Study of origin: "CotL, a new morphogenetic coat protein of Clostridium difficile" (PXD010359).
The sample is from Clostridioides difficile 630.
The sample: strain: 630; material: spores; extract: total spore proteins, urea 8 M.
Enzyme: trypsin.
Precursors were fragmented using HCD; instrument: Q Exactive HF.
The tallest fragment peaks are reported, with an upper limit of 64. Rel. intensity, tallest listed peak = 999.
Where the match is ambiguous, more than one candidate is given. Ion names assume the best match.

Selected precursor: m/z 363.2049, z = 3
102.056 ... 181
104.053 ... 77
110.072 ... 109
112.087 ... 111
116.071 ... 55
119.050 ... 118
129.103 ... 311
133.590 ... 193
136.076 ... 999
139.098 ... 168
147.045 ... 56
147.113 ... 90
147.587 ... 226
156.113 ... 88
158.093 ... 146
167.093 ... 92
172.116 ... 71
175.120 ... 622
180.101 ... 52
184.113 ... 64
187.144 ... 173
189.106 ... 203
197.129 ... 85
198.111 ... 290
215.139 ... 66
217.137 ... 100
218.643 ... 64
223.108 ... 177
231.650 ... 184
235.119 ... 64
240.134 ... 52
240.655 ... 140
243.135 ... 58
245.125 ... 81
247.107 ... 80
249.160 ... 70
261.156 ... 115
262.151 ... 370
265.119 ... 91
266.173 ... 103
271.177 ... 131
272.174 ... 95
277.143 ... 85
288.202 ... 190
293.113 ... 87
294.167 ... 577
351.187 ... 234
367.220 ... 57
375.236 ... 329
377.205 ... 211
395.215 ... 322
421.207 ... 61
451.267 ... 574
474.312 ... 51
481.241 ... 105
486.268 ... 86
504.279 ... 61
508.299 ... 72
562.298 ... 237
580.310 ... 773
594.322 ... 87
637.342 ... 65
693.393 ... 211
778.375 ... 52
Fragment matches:
- y1, 175.120
- y2, 288.202
- y3, 451.267
- y4, 580.310
- y5, 693.393
- b2, 294.167
- b2²⁺, 147.587
- b3, 395.215
- b3²⁺, 198.111
- b4, 508.299
- b5, 637.342
- y1-NH3, 158.093
- y2-NH3, 271.177
- y4-H2O, 562.298
- b2-NH3, 277.143
- b3-H2O, 377.205
- b3-H2O²⁺, 189.106
- a2, 266.173
- a3, 367.220
- TL-CO internal, 187.144
- TL-H2O internal, 197.129
- TL internal, 215.139
- LE internal, 243.135
- EY-CO internal, 265.119
- EY internal, 293.113
- HTLE internal, 481.241
- E immonium, 102.056
- H immonium, 110.072
- R-NH3 immonium, 112.087
- Y immonium, 136.076
Suggested sequence: RHTLEYLR [0.99]
Mods: none; Theoretical neutral mass: 1086.5934 Da; Bond coverage: 6 of 7; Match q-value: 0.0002; Source protein: Asparagine--tRNA ligase (asnC, Q185B5); Position in protein: 114-121; Species: Clostridioides difficile; Neutral mass: 1086.593 Da; Residues whose order the peaks leave open: R1-H2